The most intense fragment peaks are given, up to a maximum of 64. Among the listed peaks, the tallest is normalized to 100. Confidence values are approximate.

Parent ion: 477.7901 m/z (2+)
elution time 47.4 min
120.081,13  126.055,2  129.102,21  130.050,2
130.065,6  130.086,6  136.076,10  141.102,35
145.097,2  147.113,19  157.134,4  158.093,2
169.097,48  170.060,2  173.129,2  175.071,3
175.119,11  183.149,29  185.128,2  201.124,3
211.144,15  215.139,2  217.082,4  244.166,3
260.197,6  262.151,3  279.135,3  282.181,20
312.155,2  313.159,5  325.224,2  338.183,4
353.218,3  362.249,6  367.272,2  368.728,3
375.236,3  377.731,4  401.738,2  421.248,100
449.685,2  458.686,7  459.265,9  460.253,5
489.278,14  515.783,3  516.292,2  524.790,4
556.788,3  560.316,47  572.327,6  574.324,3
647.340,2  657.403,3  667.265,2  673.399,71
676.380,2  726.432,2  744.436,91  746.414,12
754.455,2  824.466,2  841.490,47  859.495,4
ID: IPALANLRS 99%
Precursor error: -0.2 ppm
Cleavages seen: 7 of 8
Organism: Dicentrarchus labrax
Residues the ladder does not order: R8-S9
Assignments:
141.10,internal PA-CO
157.13,internal AL-CO
169.10,internal PA
183.15,a2
185.13,internal AL
211.14,b2
262.15,y2
282.18,b3
353.22,internal PALA
375.24,y3
421.25,y8 2+
489.28,y4
560.32,y5
673.40,y6
726.43,y7-H2O
744.44,y7
824.47,y8-NH3
841.49,y8

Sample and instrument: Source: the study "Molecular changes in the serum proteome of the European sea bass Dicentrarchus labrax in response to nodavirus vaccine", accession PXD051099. This sample is of Dicentrarchus labrax origin. The sample: material: blood serum. The peptides result from digestion with trypsin. Measured on Orbitrap Exploris 480.